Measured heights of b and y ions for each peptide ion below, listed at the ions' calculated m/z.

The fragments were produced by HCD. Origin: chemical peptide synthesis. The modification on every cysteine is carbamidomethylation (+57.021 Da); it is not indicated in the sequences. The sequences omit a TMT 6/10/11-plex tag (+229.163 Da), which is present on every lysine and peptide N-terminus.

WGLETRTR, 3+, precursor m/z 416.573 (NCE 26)
175.12 <6> [y1]
267.16 <100> [y4^2+]
276.17 <3> [y2]
416.74 <100> [y7^2+]
473.27 <16> [b2]
486.78 <3> [b6^2+]
533.32 <1> [y4]
586.36 <13> [b3]
715.40 <36> [b4]

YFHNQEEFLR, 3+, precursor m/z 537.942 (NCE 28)
175.12 <40> [y1]
288.20 <9> [y2]
339.18 <70> [b3^2+]
393.23 <17> [b1]
396.21 <89> [b4^2+]
411.21 <4> [y6^2+]
435.27 <29> [y3]
460.23 <47> [b5^2+]
468.23 <12> [y7^2+]
524.76 <33> [b6^2+]
536.76 <9> [y8^2+]
540.30 <100> [b2]
564.31 <53> [y4]
589.28 <32> [b7^2+]
662.81 <8> [b8^2+]
677.36 <53> [b3]
693.36 <64> [y5]
791.40 <7> [b4]
821.42 <45> [y6]
919.46 <12> [b5]
935.46 <37> [y7]

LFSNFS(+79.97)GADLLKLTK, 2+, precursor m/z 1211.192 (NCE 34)
343.25 <100> [b1]
376.28 <71> [y1]
477.32 <50> [y2]
490.32 <64> [b2]
577.35 <8> [b3]
590.41 <45> [y3]
691.40 <9> [b4]
708.96 <4> [y9^2+]
792.46 <15> [y10^2+]
838.47 <10> [b5]
916.49 <7> [b12^2+]
947.67 <37> [y4]
1023.56 <13> [b14^2+]
1060.75 <21> [y5]
1173.83 <65> [y6]
1248.55 <11> [b9]
1288.86 <12> [y7]
1416.92 <18> [y9]

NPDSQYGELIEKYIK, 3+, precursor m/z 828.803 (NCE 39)
344.21 <100> [b1]
376.28 <60> [y1]
441.27 <7> [b2]
489.36 <23> [y2]
505.34 <20> [y4^2+]
556.29 <44> [b3]
569.87 <10> [y5^2+]
626.41 <7> [y6^2+]
643.32 <9> [b4]
652.42 <26> [y3]
682.95 <10> [y7^2+]
747.47 <4> [y8^2+]
771.38 <18> [b5]
775.98 <8> [y9^2+]
857.51 <9> [y10^2+]
916.99 <6> [b12^2+]
921.54 <2> [y11^2+]
934.45 <5> [b6]
965.06 <10> [y12^2+]
991.47 <4> [b7]
998.53 <4> [b13^2+]
1009.68 <6> [y4]
1022.57 <1> [y13^2+]
1055.07 <2> [b14^2+]
1071.10 <13> [y14^2+]
1120.51 <10> [b8]
1138.72 <7> [y5]
1233.59 <4> [b9]
1251.81 <4> [y6]
1346.68 <2> [b10]
1364.89 <1> [y7]
1550.96 <2> [y9]

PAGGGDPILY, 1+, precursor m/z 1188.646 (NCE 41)
182.08 <1> [y1]
295.17 <2> [y2]
327.22 <6> [b1]
398.26 <33> [b2]
455.28 <25> [b3]
512.30 <24> [b4]
569.32 <22> [b5]
684.35 <100> [b6]
781.40 <11> [b7]
894.49 <4> [b8]

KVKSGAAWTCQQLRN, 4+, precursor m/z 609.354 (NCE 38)
133.06 <17> [y1]
289.16 <13> [y2]
294.22 <9> [b1^2+]
343.75 <4> [b2^2+]
348.59 <4> [b3^3+]
377.60 <4> [b4^3+]
396.61 <15> [b5^3+]
402.25 <18> [y3]
409.70 <5> [y6^2+]
420.29 <50> [b6^3+]
443.97 <73> [b7^3+]
505.99 <44> [b8^3+]
522.38 <4> [b3^2+]
530.30 <26> [y4]
539.67 <32> [b9^3+]
587.43 <7> [b1]
593.02 <8> [b10^3+]
594.41 <8> [b5^2+]
629.93 <56> [b6^2+]
635.70 <6> [b11^3+]
658.36 <35> [y5]
665.44 <100> [b7^2+]
678.39 <11> [b12^3+]
758.48 <23> [b8^2+]
809.01 <14> [b9^2+]
818.39 <47> [y6]
889.02 <5> [b10^2+]
919.44 <33> [y7]
1105.52 <6> [y8]
1176.56 <4> [y9]

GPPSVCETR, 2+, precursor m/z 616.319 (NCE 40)
175.12 <56> [y1]
276.17 <100> [y2]
287.19 <67> [b1]
384.24 <12> [b2]
405.21 <6> [y3]
424.70 <5> [y7^2+]
473.23 <18> [y8^2+]
565.24 <6> [y4]
568.33 <37> [b4]
664.31 <6> [y5]
667.40 <41> [b5]
751.34 <8> [y6]
827.43 <18> [b6]
848.39 <18> [y7]
945.45 <29> [y8]
956.47 <27> [b7]

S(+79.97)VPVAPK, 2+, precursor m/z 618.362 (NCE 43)
370.75 <1> [y5^2+]
376.28 <24> [y1]
397.17 <20> [b1]
473.33 <100> [y2]
544.37 <27> [y3]
643.43 <3> [y4]
692.36 <2> [b4]
740.49 <21> [y5]
839.56 <2> [y6]

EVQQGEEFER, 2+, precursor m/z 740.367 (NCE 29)
175.12 <100> [y1]
304.16 <9> [y2]
359.21 <68> [b1]
451.23 <46> [y3]
458.28 <47> [b2]
580.27 <48> [y4]
586.34 <34> [b3]
714.40 <27> [b4]
766.34 <32> [y6]
894.40 <17> [y7]
900.46 <64> [b6]
1022.45 <45> [y8]
1029.51 <75> [b7]
1121.52 <76> [y9]
1176.57 <31> [b8]
1305.62 <85> [b9]